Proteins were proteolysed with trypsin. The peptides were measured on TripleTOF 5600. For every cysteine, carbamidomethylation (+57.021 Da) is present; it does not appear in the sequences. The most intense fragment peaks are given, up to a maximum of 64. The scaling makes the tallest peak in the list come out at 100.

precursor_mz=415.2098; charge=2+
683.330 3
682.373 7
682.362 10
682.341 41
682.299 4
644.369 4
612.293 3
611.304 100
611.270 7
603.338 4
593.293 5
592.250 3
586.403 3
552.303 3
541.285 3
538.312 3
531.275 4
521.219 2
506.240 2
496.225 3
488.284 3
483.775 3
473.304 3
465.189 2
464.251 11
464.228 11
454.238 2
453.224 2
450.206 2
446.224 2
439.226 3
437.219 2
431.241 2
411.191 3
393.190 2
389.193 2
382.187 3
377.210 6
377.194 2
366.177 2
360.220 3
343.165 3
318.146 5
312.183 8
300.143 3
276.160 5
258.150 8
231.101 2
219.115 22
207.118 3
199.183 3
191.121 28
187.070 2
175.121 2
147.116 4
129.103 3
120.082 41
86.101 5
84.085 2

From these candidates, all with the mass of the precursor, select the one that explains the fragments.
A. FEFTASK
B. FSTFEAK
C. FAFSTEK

C, peptide FAFSTEK. b and y ions matched: 2 for A, 2 for B and 8 for C.

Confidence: firm
What each peak is: 120.082 imm(F) | 129.103 y1-H2O | 147.116 y1 | 191.121 a2 | 219.115 b2 | 258.150 y2-H2O | 276.160 y2 | 366.177 b3 | 377.210 y3 | 446.224 y4-H2O | 453.224 b4 | 464.228 y4 | 593.293 y5-H2O | 611.304 y5 | 682.341 y6